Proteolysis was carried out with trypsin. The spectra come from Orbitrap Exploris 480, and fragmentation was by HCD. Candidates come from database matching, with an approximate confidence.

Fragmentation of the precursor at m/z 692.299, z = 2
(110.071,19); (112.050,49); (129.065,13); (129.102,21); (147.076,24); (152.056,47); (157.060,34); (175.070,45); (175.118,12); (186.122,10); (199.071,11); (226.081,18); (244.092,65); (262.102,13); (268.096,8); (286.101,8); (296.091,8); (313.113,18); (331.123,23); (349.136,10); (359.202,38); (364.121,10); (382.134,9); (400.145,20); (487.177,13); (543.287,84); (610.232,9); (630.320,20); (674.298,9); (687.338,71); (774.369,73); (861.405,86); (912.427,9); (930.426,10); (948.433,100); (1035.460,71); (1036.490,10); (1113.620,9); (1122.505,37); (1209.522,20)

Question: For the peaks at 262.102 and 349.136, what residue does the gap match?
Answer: Peak-to-peak difference 87.034; matches serine (S), residue mass 87.032.

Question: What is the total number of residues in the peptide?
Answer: Residues: 15.

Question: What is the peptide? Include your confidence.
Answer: SSSSSSSSGSPSPSR 0.99

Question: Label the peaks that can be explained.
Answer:
948.433  y10
861.405  y9
543.287  y5
774.369  y8
1035.460  y11
687.338  y7
244.092  b3-H2O
175.070  b2
359.202  y3
1122.505  y12
157.060  b2-H2O
147.076  a2
331.123  b4-H2O
1209.522  y13
630.320  y6
262.102  b3
175.118  y1
930.426  y10-H2O
349.136  b4
610.232  b7

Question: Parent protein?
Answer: RNA-binding protein with serine-rich domain 1 (RNPS1, Q15287), residues 114 to 128.

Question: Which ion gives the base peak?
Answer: For m/z 948.433, the assignment is y10: the last 10 residues (SSSGSPSPSR), charge 1+.